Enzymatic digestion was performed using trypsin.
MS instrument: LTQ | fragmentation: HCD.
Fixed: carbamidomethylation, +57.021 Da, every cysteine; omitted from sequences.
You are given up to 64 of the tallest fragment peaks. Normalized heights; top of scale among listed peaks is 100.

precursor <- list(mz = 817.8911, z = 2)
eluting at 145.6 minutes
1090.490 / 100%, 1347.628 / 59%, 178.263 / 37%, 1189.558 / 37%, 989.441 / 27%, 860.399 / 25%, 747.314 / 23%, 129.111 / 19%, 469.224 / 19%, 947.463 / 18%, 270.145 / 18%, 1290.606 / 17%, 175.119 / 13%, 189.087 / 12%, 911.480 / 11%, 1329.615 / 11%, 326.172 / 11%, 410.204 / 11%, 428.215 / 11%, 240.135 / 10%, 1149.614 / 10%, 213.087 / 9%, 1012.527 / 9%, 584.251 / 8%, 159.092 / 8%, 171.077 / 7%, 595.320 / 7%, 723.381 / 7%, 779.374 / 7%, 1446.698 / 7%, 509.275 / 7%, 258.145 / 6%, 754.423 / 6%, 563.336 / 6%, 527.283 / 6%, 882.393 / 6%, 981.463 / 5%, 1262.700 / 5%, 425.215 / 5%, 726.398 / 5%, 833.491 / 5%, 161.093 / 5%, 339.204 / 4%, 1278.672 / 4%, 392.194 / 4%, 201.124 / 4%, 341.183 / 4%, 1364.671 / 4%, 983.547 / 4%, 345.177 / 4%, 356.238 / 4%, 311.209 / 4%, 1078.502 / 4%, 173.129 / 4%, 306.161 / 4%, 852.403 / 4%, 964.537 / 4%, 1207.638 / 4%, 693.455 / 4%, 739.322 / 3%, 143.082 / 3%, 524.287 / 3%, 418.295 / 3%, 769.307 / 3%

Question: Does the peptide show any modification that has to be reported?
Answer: No.

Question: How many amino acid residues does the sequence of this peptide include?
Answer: 14 residues long.

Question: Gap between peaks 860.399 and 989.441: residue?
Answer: A gap of 129.042 fits glutamate (E), residue mass 129.043.

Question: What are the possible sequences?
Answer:
1) STVGTVTEIYDYMR	0.99

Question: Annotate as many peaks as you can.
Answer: 1090.490 y8 | 1347.628 y11 | 1189.558 y9 | 989.441 y7 | 860.399 y6 | 747.314 y5 | 469.224 y3 | 270.145 b3-H2O | 1290.606 y10 | 175.119 y1 | 189.087 b2 | 1329.615 b12 | 428.215 b5-H2O | 240.135 internal-TVG-H2O | 584.251 y4 | 171.077 b2-H2O | 1446.698 y12 | 258.145 internal-TVG | 527.283 b6-H2O | 161.093 a2 | 201.124 internal-TV | 345.177 b4 | 173.129 internal-TV-CO | 306.161 y2